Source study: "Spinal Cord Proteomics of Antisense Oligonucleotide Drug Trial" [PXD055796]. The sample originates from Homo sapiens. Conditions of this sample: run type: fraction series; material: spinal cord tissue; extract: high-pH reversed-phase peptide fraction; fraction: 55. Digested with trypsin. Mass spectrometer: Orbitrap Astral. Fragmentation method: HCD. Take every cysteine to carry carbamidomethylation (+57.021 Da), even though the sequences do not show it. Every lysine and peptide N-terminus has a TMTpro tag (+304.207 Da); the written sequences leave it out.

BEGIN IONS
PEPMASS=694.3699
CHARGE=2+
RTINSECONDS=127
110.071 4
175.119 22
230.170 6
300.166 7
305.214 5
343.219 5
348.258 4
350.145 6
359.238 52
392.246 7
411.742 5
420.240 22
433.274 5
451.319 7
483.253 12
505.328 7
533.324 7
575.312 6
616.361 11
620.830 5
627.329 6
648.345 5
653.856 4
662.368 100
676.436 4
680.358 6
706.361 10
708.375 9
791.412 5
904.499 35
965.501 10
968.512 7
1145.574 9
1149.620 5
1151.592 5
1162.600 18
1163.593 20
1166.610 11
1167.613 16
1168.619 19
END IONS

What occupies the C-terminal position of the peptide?
Arginine (R).

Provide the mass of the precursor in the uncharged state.
By the relation M = (m/z − 1.00728) × 2, M is 1386.725 Da.

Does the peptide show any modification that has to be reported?
Yes, oxidation on M3.

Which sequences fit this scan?
DLM(+15.99)PHDLAR (99%)

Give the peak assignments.
110.07 [Imm-H] | 175.12 [y1] | 305.21 [cleaved tag] | 350.15 [internal PHD] | 359.24 [y3] | 392.25 [a1] | 420.24 [b1] | 505.33 [a2] | 533.32 [b2] | 616.36 [b3-CH4SO] | 662.37 [precursor-CH4SO^2] | 680.36 [b3] | 708.38 [y6] | 791.41 [y7-CH4SO] | 904.50 [y8-CH4SO] | 965.50 [b6-CH4SO] | 1149.62 [b8-CH4SO]

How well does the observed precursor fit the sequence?
The calculated m/z is 694.3698, so the error is +0.2 ppm.